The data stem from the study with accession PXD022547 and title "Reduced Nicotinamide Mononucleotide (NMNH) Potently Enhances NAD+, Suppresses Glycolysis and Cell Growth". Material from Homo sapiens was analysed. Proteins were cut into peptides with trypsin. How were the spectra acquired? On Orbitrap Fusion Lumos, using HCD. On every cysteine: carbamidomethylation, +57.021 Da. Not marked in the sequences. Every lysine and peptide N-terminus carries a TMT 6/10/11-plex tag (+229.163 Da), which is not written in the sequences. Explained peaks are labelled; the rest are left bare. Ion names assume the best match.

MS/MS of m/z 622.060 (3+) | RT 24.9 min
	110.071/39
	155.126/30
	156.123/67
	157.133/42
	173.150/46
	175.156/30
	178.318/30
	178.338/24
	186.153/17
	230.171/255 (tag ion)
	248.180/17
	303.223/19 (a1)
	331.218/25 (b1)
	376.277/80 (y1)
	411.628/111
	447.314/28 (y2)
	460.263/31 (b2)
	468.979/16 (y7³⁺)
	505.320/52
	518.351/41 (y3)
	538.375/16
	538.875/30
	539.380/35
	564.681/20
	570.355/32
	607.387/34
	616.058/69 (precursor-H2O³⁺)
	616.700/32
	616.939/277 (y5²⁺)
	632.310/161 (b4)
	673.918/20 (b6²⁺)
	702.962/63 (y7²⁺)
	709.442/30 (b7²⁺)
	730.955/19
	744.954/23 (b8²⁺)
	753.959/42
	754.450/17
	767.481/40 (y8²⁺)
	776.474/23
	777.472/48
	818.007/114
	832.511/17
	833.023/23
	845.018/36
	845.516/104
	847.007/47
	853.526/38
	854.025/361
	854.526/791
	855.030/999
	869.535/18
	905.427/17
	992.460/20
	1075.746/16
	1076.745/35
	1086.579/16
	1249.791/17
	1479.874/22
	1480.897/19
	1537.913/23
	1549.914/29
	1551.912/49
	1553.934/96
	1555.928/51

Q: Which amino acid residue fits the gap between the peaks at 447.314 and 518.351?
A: The gap equals 71.037 and corresponds to alanine (A), which has a residue mass of 71.037.

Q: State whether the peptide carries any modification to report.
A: No, none to report.

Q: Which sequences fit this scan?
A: TEGDKKAAK
Estimated confidence: very strong
Could also be: none